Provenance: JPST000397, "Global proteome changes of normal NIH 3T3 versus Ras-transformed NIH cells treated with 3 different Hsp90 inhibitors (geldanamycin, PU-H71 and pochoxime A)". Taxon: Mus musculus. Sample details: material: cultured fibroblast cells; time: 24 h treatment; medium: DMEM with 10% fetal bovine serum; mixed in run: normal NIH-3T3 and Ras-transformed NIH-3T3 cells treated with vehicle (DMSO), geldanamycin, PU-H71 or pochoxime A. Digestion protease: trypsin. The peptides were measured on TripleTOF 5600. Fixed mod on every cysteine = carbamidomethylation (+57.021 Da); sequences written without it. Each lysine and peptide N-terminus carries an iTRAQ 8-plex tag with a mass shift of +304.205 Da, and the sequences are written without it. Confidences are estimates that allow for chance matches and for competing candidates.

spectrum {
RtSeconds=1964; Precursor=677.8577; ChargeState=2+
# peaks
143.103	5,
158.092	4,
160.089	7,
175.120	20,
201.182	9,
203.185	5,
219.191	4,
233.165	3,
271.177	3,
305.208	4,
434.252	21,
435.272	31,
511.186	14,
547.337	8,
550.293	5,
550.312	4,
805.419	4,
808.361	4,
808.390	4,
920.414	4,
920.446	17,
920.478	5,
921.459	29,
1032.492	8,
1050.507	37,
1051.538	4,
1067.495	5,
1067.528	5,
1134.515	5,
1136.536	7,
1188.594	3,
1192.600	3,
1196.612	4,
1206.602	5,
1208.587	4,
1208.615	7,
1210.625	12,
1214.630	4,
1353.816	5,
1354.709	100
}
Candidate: ELEEDFIR
Estimated probability: 99%
Mods: only the fixed ones
Formula: C53[13C]7H95N14[15N]O20
Precursor mass error: -5.5 ppm
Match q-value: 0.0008
Protein: Coactosin-like protein (Cotl1, Q9CQI6)
Annotated peaks: y1-NH3 = 158.092, y1 = 175.120, y2-NH3 = 271.177, b1 = 434.252, y3 = 435.272, b2 = 547.337, y4 = 550.293, b4 = 805.419, y6 = 808.390, b5 = 920.446, y7 = 921.459, b6 = 1067.528, precursor = 1354.709